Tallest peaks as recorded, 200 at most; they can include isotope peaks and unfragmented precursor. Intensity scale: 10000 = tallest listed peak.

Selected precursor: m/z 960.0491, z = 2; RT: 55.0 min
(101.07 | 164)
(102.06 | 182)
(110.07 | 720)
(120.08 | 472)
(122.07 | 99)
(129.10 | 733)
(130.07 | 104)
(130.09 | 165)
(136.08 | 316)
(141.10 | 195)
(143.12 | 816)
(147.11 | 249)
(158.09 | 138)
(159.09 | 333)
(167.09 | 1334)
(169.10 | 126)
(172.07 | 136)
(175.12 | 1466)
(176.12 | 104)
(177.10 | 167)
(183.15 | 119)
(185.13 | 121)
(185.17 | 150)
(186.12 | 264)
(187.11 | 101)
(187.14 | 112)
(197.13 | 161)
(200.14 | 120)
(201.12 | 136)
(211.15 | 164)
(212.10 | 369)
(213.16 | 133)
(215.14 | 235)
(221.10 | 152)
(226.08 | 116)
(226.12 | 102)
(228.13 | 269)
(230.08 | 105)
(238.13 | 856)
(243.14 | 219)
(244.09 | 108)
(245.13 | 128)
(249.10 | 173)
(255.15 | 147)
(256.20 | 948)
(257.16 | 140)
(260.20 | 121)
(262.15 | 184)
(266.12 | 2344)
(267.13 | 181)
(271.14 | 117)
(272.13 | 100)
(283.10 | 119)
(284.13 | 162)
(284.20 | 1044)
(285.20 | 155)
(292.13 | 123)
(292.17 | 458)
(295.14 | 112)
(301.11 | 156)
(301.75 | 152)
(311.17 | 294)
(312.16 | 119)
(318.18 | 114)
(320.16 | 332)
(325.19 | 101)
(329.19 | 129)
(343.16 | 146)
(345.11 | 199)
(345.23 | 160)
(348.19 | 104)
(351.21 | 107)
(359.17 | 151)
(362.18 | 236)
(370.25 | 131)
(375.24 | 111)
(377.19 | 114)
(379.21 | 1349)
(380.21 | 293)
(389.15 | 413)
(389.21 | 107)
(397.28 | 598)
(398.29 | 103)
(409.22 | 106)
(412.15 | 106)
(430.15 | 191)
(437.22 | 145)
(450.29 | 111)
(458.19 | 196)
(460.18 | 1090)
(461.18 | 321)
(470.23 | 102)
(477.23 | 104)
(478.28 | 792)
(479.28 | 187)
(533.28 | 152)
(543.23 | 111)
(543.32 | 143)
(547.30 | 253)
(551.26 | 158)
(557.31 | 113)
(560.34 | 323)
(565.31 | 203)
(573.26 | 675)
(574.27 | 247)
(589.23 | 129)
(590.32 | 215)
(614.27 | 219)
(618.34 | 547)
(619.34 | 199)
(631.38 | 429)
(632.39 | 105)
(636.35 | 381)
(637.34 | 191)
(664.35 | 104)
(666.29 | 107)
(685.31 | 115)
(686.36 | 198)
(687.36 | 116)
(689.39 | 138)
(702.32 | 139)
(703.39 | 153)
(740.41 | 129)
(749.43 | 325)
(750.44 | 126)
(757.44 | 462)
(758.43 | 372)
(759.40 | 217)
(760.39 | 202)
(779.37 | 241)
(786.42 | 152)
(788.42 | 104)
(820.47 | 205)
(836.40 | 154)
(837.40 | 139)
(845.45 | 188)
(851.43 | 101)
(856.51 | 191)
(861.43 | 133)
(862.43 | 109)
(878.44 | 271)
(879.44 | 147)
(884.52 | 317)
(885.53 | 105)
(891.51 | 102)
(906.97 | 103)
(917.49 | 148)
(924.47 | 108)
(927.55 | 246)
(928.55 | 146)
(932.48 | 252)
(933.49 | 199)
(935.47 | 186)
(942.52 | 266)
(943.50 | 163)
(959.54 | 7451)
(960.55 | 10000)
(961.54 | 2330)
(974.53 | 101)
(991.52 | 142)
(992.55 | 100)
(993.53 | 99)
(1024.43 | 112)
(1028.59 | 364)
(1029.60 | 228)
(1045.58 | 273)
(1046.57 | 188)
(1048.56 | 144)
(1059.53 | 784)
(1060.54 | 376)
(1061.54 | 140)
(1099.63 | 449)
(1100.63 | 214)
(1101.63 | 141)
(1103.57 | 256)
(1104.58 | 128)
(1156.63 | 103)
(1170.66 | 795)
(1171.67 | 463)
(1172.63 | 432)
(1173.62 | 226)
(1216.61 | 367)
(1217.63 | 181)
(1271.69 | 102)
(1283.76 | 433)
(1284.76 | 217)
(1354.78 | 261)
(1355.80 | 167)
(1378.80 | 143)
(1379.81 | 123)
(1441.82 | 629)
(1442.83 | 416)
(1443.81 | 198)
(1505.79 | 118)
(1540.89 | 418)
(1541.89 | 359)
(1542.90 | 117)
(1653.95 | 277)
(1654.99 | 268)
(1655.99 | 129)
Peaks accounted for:
m/z 175.12: y1
m/z 377.19: y3
m/z 757.44: y7
m/z 856.51: y8
m/z 927.55: y9
m/z 1028.59: y10
m/z 1099.63: y11
m/z 1170.66: y12
m/z 1283.76: y13
m/z 1354.78: y14
m/z 1441.82: y15
m/z 1540.89: y16
m/z 1653.95: y17
m/z 266.12: b2
m/z 379.21: b3
m/z 478.28: b4
m/z 565.31: b5
m/z 636.35: b6
m/z 749.43: b7
m/z 820.47: b8
m/z 891.51: b9
m/z 992.55: b10
m/z 158.09: y1-NH3
m/z 740.41: y7-NH3
m/z 547.30: b5-H2O
m/z 618.34: b6-H2O
m/z 974.53: b10-H2O
m/z 1045.58: b11-H2O
m/z 167.09: a1
m/z 238.13: a2
m/z 351.21: a3
m/z 141.10: internal-PA-CO
m/z 169.10: internal-PA
m/z 185.13: internal-AI
m/z 185.17: internal-IV-CO
m/z 187.11: internal-VS
m/z 197.13: internal-VP
m/z 213.16: internal-IV
m/z 284.20: internal-AIV
m/z 110.07: H immonium
m/z 176.12: y1 13C
m/z 267.13: b2 13C
m/z 285.20: internal-AIV 13C
m/z 380.21: b3 13C
m/z 479.28: b4 13C
m/z 619.34: b6-H2O 13C
m/z 750.44: b7 13C
m/z 928.55: y9 13C
m/z 1029.60: y10 13C
m/z 1046.57: b11-H2O 13C
m/z 1100.63: y11 13C
m/z 1101.63: y11 13C2
m/z 1171.67: y12 13C
m/z 1284.76: y13 13C
m/z 1355.80: y14 13C
m/z 1442.83: y15 13C
m/z 1541.89: y16 13C
m/z 1542.90: y16 13C2
Assignment: [+57.0215]-HAIVSAIAATAVPALVMAR
Assignment confidence: low
Alternatives: H[+57.0215]AIVSAIAATAVPALVMAR, very low
Neutral mass: 1918.084 Da

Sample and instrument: The sample material stems from Arabidopsis thaliana. Sample conditions: material: 7-day-old seedling lysate. The sample was digested using trypsin. Instrument = Q Exactive HF-X.